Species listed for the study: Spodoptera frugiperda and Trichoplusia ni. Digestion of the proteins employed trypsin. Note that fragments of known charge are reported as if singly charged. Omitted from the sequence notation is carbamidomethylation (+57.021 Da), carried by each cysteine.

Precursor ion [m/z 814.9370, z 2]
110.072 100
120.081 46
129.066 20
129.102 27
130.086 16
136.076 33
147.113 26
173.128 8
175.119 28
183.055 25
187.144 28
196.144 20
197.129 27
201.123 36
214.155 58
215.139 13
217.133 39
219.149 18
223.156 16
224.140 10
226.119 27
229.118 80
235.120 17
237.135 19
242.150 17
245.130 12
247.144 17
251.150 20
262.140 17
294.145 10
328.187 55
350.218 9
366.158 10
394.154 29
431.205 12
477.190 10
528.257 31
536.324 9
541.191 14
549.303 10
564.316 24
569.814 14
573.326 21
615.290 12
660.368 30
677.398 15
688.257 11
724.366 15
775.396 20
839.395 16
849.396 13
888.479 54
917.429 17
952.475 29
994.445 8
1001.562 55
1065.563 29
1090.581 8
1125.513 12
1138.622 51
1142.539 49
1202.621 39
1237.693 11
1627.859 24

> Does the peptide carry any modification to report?
Yes, modified as follows: oxidation on M11.

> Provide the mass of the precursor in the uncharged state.
The neutral mass is 1627.859 Da, from (m/z − 1.00728) × 2.

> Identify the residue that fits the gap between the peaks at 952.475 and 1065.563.
Subtraction gives 113.088, which matches the residue mass of leucine or isoleucine (L/I) (113.084).

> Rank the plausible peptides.
DLVVHLLDTSM[+15.9949]TLR
Confidence: 0.99

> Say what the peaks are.
110.072 Imm-H; 175.119 y_1; 201.123 a_2; 229.118 b_2; 328.187 b_3; 350.218 int. VHL; 564.316 b_5; 660.368 y_6-CH4SO; 677.398 b_6; 724.366 y_6; 775.396 y_7-CH4SO; 839.395 y_7; 888.479 y_8-CH4SO; 952.475 y_8; 1001.562 y_9-CH4SO; 1065.563 y_9; 1138.622 y_10-CH4SO; 1202.621 y_10; 1237.693 y_11-CH4SO

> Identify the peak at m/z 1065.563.
The ion y_9 accounts for m/z 1065.563: the last 9 residues (LLDTSMTLR), charge 1+.

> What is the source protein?
Activating signal cointegrator 1 complex subunit 2 (LOC118272017, A0A9R0D8A3, Spodoptera frugiperda), residues 263 to 276 (not unique: other genes encoding it, 1).

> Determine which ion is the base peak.
That peak, m/z 110.072, is Imm-H: the immonium ion of histidine.